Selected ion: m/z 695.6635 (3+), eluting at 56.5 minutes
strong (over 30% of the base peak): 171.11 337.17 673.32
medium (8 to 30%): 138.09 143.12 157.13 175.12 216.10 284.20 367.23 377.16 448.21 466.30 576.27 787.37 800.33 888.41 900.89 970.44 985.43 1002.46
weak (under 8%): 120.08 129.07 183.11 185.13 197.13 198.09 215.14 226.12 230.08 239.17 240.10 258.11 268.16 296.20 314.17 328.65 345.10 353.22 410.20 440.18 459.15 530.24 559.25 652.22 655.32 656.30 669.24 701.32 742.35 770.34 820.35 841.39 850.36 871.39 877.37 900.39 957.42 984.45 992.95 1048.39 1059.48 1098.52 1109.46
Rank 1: unassigned

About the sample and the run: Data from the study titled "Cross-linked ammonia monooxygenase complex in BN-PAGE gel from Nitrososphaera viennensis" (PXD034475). The sample was prepared from Nitrososphaera viennensis EN76. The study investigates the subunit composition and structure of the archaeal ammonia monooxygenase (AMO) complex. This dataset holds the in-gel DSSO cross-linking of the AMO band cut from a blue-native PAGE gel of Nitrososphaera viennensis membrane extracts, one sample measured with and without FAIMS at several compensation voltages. Sample conditions: strain: EN76; material: membrane protein complex (ammonia monooxygenase band); treatment: DSSO cross-linking; medium: freshwater medium with ammonium chloride and pyruvate, continuous culture; extract: DDM membrane extract, BN-PAGE band 7. Proteins were subjected to digestion with trypsin. How were the spectra acquired? On Q Exactive HF, using HCD.